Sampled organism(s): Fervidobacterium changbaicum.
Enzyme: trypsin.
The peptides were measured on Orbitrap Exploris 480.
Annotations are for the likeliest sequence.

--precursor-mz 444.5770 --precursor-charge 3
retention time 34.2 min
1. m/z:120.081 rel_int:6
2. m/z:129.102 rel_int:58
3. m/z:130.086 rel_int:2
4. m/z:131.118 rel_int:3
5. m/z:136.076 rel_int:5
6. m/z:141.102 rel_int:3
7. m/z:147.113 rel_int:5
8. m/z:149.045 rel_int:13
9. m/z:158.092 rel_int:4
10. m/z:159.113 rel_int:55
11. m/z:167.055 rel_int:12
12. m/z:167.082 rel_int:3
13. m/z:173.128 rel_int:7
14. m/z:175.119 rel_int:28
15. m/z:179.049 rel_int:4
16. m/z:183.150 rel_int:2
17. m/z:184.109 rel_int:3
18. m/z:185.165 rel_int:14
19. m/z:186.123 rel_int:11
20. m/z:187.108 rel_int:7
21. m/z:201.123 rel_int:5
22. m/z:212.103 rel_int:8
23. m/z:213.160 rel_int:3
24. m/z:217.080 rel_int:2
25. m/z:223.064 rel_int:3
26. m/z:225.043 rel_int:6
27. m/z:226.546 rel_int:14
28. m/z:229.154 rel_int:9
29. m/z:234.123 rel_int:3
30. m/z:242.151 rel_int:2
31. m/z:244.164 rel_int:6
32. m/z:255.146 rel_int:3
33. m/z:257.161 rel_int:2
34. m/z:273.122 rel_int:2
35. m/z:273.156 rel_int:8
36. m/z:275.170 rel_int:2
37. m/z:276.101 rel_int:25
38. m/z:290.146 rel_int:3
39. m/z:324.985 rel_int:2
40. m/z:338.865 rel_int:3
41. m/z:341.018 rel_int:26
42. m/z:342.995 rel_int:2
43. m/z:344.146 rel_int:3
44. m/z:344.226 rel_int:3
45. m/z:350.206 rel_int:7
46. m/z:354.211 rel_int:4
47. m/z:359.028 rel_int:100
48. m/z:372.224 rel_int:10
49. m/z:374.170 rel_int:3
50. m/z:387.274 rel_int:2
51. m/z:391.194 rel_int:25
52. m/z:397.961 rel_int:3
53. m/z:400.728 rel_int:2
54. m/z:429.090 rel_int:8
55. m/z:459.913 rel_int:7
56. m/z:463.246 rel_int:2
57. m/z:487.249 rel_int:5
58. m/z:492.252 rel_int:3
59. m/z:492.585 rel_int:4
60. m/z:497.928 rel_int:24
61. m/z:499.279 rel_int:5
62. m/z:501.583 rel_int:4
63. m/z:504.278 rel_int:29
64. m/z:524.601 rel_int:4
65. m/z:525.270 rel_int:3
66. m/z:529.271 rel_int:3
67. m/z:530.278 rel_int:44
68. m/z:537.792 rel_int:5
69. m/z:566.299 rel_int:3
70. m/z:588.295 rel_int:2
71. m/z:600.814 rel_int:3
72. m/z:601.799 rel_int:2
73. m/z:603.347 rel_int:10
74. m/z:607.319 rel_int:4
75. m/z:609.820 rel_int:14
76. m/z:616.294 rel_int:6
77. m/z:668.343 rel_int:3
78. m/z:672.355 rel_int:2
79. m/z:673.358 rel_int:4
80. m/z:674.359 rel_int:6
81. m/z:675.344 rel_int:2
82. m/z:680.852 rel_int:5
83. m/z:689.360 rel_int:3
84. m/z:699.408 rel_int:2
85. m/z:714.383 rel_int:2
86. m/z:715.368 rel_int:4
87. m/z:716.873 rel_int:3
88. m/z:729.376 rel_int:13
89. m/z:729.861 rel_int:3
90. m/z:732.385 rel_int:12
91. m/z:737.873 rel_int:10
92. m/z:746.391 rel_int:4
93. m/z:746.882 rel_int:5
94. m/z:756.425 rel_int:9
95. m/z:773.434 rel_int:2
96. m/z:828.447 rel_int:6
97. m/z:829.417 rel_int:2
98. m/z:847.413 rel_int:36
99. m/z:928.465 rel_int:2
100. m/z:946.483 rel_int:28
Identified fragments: 847.413 is y7; 504.278 is y4; 175.119 is y1; 946.483 is y8; 391.194 is y3; 609.820 is y11²⁺; 729.376 is b7; 732.385 is y6; 372.224 is internal SGKV; 603.347 is y5; 273.156 is internal SGK; 173.128 is a2; 828.447 is b8; 201.123 is b2; 487.249 is y4-NH3; 537.792 is y9²⁺; 715.368 is y6-NH3; 158.092 is y1-NH3; 290.146 is y2; 566.299 is y10²⁺; 255.146 is internal SGK-H2O; 344.146 is internal VDE; 600.814 is y11-H2O²⁺; 374.170 is y3-NH3; 714.383 is y6-H2O; 273.122 is y2-NH3; 928.465 is y8-H2O
Matches:
1. ISGKVDEVITDR (99%)
PTMs: none | Molecular formula: C56H98N16O21 | Mass error: -0.1 ppm | Bonds covered: 11 of 11 | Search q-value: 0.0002